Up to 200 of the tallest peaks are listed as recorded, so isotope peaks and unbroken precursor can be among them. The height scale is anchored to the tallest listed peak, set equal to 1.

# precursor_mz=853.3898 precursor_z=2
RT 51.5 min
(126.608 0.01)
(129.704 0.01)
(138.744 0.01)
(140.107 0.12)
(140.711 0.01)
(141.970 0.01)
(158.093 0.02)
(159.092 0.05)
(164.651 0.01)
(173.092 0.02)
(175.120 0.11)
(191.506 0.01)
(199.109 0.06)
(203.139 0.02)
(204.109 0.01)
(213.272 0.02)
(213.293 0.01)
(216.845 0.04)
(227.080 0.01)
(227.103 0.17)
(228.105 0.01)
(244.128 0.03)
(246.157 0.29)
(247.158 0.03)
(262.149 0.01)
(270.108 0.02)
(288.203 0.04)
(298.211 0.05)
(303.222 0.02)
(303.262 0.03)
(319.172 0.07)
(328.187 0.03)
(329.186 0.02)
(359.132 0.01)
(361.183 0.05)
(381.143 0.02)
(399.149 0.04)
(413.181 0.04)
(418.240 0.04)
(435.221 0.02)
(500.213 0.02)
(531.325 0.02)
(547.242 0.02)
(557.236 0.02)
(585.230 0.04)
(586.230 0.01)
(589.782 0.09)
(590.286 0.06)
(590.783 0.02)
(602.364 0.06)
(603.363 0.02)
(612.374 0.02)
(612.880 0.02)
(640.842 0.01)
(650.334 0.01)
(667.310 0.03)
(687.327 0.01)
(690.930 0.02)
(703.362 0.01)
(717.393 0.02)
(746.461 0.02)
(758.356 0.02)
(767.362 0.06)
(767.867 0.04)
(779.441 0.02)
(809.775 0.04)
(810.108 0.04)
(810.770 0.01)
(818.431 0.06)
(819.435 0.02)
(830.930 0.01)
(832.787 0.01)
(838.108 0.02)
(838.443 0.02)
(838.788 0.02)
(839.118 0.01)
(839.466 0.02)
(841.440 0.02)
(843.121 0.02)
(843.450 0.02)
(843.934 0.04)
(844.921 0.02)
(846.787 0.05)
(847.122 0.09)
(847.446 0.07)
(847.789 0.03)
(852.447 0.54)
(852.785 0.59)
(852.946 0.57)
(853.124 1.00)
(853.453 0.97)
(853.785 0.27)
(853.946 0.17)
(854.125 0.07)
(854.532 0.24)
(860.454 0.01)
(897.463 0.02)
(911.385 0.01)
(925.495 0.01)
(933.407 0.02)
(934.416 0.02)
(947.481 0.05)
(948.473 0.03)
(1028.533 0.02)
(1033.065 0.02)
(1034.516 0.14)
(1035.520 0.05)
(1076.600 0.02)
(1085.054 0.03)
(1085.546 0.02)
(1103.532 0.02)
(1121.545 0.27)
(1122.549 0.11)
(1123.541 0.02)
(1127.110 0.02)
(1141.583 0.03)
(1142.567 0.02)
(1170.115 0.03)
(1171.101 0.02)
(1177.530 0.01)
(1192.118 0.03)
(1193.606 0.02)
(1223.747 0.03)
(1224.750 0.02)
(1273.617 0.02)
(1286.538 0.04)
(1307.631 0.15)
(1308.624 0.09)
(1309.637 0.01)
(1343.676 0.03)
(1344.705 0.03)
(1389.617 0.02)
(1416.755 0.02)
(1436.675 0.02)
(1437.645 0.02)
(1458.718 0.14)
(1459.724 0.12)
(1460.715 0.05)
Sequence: GDPEWSSETDALVGSR
Confidence: very strong
Elemental formula: C71H108N20O29
Monoisotopic mass: 1704.7591 Da
Explained intensity: 19%
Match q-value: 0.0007
Taxon: Homo sapiens
Measured neutral mass: 1704.765 Da
Residues whose order the peaks leave open: G1-D2
Fragment assignments:
y1: 175.120
y2: 262.149
y3: 319.172
y4: 418.240
y5: 531.325
y6: 602.364
y7: 717.393
y8: 818.431
y9: 947.481
y10: 1034.516
y11: 1121.545
y12: 1307.631
y13: 1436.675
y14 2+: 767.362
b3: 270.108
b4: 399.149
b5: 585.230
y1-NH3: 158.093
y11-H2O: 1103.532
y14-H2O 2+: 758.356
b4-H2O: 381.143
a5: 557.236
internal-VGS: 244.128
internal-PEW: 413.181
internal-PEWS: 500.213
immonium W: 159.092
b5 isotope: 586.230
y6 isotope: 603.363
y14 2+ isotope: 767.867
y8 isotope: 819.435
y10 isotope: 1035.520
y11 isotope: 1122.549
y12 isotope: 1308.624
y12 2nd isotope: 1309.637

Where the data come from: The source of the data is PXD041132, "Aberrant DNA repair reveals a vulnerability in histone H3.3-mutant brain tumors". Organism of origin: Homo sapiens. The study asks how pediatric glioma histone H3.3 mutations (K27M, G34R, G34V) affect histone modifications alongside aberrant DNA repair. U2OS cells expressing SNAP-tagged wild-type or mutant H3.3 were extracted, and histone bands were profiled for post-translational modifications by label-free LC-MS/MS, with solvent blanks included. Experimental condition: strain: U2OS; material: cells (histone gel bands from total extract). Cleavage enzyme: trypsin. The instrument in this experiment was Q Exactive HF; ions were fragmented by HCD.